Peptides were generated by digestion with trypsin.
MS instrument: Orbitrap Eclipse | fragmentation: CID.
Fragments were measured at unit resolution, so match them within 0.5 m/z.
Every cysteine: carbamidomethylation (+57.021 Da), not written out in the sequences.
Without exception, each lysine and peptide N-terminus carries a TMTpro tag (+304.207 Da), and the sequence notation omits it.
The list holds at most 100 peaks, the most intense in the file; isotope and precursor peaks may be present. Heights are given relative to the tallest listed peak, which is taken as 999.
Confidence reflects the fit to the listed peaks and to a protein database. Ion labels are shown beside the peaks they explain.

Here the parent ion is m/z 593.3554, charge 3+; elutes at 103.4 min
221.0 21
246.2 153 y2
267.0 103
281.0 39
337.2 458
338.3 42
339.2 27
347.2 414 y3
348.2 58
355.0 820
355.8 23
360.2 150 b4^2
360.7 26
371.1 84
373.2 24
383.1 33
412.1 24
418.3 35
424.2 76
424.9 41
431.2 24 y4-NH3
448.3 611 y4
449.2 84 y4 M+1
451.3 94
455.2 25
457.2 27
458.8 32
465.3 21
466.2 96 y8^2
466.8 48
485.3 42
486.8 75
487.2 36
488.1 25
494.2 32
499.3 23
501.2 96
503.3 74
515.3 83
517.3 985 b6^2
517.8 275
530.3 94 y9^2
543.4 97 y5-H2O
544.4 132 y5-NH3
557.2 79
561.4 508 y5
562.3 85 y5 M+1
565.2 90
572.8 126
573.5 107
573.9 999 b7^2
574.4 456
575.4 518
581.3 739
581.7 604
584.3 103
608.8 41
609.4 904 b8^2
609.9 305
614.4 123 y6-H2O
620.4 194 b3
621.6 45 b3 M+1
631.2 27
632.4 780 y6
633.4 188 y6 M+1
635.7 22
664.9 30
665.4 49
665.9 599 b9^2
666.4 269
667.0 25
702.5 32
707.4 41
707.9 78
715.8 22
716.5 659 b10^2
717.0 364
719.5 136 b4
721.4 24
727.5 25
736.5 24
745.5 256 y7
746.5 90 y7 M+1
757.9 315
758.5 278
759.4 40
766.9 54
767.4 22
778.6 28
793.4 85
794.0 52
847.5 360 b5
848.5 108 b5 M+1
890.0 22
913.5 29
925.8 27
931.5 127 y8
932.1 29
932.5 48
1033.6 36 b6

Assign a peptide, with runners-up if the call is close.
TTLVQWLALTTAR 99%

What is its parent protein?
NACHT domain-containing protein (KY5_6371, A0A291QI41), residues 300 to 312.